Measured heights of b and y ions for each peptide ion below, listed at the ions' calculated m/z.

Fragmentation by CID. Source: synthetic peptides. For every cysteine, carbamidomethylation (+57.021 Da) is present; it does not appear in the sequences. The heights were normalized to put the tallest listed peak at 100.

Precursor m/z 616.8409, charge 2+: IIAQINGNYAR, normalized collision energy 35
175.119 6 y1
227.175 27 b2
246.156 8 y2
298.213 10 b3
347.667 1 y6(2+)
404.209 2 y7(2+)
409.219 13 y3
426.271 32 b4
468.238 11 y8(2+)
503.757 65 y9(2+)
523.262 12 y4
539.355 41 b5
560.299 10 y10(2+)
580.284 41 y5
653.398 12 b6
694.327 100 y6
710.420 2 b7
807.411 68 y7
824.462 4 b8
935.469 27 y8
987.526 4 b9
1006.506 79 y9
1058.563 4 b10
1119.591 1 y10

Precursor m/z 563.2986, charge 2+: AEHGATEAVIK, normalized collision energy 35
260.197 3 y2
338.146 6 b3
359.265 1 y3
395.167 3 b4
430.302 5 y4
433.704 2 b9(2+)
463.259 100 y9(2+)
466.204 5 b5
490.246 3 b10(2+)
527.780 6 y10(2+)
660.393 6 y6
696.295 3 b7
731.430 7 y7
767.332 2 b8
788.451 28 y8
866.400 8 b9
925.510 4 y9
979.484 6 b10

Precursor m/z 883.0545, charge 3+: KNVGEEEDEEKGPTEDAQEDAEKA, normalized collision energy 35
329.164 2 b6(2+)
342.214 3 b3
347.193 2 y3
399.235 2 b4
418.230 13 y4
515.720 2 b9(2+)
528.278 7 b5
533.257 8 y5
553.236 2 y10(2+)
644.289 7 b11(2+)
652.286 7 y12(2+)
657.320 7 b6
662.299 8 y6
672.799 10 b12(2+)
680.797 8 y13(2+)
721.326 3 b13(2+)
744.844 17 y14(2+)
771.850 3 b14(2+)
786.363 9 b7
790.358 74 y7
809.366 17 y15(2+)
836.371 11 b15(2+)
861.395 27 y8
873.887 2 y16(2+)
893.884 27 b16(2+)
901.390 20 b8
929.403 9 b17(2+)
931.400 13 y17(2+)
976.422 20 y9
993.432 13 b18(2+)
995.922 7 y18(2+)
1030.432 18 b9
1057.953 16 b19(2+)
1060.443 16 y19(2+)
1105.464 8 y10
1115.467 56 b20(2+)
1124.964 17 y20(2+)
1150.985 24 b21(2+)
1153.475 54 y21(2+)
1159.475 30 b10
1203.009 41 y22(2+)
1206.512 25 y11
1215.507 93 b22(2+)
1260.031 100 y23(2+)
1279.554 1 b23(2+)
1287.570 21 b11
1303.565 18 y12
1344.591 4 b12
1360.586 31 y13
1488.681 3 y14
1746.766 1 y16

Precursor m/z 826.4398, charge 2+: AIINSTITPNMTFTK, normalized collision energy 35
298.213 2 b3
395.229 4 y3
412.255 4 b4
470.234 2 y8(2+)
496.277 7 y4
499.287 4 b5
600.335 8 b6
627.317 2 y5
677.837 10 y12(2+)
713.419 17 b7
734.379 15 y13(2+)
741.360 2 y6
790.921 1 y14(2+)
814.467 12 b8
838.413 53 y7
939.460 100 y8
1052.544 34 y9
1153.592 15 y10
1156.603 4 b11
1240.624 8 y11
1257.651 2 b12
1354.667 7 y12
1404.719 1 b13
1505.767 2 b14

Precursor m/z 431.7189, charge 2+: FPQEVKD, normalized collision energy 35
134.045 3 y1
245.128 11 b2
245.629 1 y4(2+)
262.140 10 y2
309.658 7 y5(2+)
358.185 100 y6(2+)
361.208 13 y3
365.200 7 b6(2+)
373.187 12 b3
490.251 6 y4
502.230 11 b4
601.298 36 b5
618.309 25 y5
715.362 19 y6
729.393 7 b6

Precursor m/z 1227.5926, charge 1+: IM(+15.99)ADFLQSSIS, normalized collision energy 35
447.191 7 b4
521.257 3 y5
594.259 7 b5
634.341 1 y6
707.343 24 b6
781.409 2 y7
835.402 24 b7
922.434 20 b8
967.473 1 y9
1009.466 33 b9
1122.550 100 b10

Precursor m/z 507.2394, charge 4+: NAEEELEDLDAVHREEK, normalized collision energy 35
186.087 13 b2
276.155 3 y2
315.130 6 b3
366.196 6 y9(3+)
399.217 6 y6(2+)
404.539 10 y10(3+)
405.198 6 y3
434.735 10 y7(2+)
444.173 6 b4
447.553 13 y11(3+)
485.248 31 y12(3+)
492.249 28 y8(2+)
528.262 3 y13(3+)
548.791 30 y9(2+)
571.276 11 y14(3+)
573.215 41 b5
584.267 4 b15(3+)
606.304 100 y10(2+)
614.290 61 y15(3+)
627.282 3 b16(3+)
637.969 20 y16(3+)
670.826 65 y11(2+)
686.299 18 b6
727.368 17 y12(2+)
791.889 6 y13(2+)
797.426 1 y6
815.342 1 b7
856.410 4 y14(2+)
930.369 6 b8

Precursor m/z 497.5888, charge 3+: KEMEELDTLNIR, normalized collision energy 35
175.119 6 y1
201.627 4 y3(2+)
258.145 8 b2
288.203 9 y2
308.692 23 y5(2+)
324.139 6 b5(2+)
366.206 26 y6(2+)
380.681 17 b6(2+)
389.185 6 b3
402.246 100 y3
422.748 6 y7(2+)
438.194 30 b7(2+)
487.269 9 y8(2+)
488.718 83 b8(2+)
515.330 38 y4
518.228 9 b4
545.260 49 b9(2+)
602.282 9 b10(2+)
616.378 25 y5
617.311 9 y10(2+)
647.271 60 b5
658.824 9 b11(2+)
681.832 2 y11(2+)
731.405 21 y6
760.355 25 b6
875.382 11 b7
976.429 8 b8

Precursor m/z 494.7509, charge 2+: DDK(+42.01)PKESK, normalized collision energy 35
147.113 3 y1
231.061 3 b2
234.145 72 y2
363.187 5 y3
379.724 82 y6(2+)
401.167 43 b3
421.698 2 b7(2+)
437.237 77 y7(2+)
588.335 69 y5
626.314 3 b5
755.357 100 b6
758.441 6 y6
842.389 7 b7

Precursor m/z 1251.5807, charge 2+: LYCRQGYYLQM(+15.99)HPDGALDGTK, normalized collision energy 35
420.209 1 y4
533.293 2 y5
643.296 5 y12(2+)
661.352 35 y7
721.345 2 b5
778.366 1 b6
873.431 25 y9
921.409 7 b14(2+)
941.430 6 b7
949.919 1 b15(2+)
985.438 1 b16(2+)
1010.490 6 y10
1033.492 2 y18(2+)
1041.980 1 b17(2+)
1099.493 100 b18(2+)
1104.493 6 b8
1113.507 2 y19(2+)
1128.004 2 b19(2+)
1157.526 3 y11
1178.528 11 b20(2+)
1217.577 6 b9
1345.636 8 b10
1398.668 2 y13
1492.671 5 b11
1561.732 2 y14
1629.730 23 b12
1724.795 1 y15
1781.816 1 y16
1841.810 35 b14
1969.868 1 b16